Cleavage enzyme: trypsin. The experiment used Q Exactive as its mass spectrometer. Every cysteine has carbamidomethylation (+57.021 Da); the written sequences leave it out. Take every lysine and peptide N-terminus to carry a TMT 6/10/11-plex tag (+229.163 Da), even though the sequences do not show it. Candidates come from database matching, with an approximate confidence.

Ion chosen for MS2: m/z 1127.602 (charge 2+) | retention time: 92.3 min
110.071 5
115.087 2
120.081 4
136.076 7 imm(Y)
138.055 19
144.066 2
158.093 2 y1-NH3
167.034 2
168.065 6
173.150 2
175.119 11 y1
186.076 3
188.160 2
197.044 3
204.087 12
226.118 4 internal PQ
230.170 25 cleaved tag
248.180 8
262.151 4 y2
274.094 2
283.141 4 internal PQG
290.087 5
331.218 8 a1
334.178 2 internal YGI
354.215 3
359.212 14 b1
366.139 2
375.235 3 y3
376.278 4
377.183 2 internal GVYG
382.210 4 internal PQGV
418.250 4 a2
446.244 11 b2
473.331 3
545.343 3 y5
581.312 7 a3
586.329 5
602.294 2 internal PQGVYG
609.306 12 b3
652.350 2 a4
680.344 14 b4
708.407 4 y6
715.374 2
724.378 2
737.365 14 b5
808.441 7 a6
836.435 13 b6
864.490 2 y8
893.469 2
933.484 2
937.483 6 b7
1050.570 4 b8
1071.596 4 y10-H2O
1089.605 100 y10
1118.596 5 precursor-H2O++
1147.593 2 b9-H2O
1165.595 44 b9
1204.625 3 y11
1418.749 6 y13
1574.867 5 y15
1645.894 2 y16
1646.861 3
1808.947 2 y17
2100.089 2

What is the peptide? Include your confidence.
ESYAGVTLDPQGVYGIISR
Assignment confidence: 0.99
Lower-ranked matches: none

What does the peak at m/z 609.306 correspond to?
m/z 609.306, ion b3, the first 3 residues (ESY), charge 1+.

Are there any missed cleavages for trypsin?
It has none.

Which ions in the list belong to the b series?
b1, b2, b3, b4, b5, b6, b7, b8 and b9.

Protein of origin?
Complement component 5 (C5, A0A0F6QMJ3), residues 937 to 955.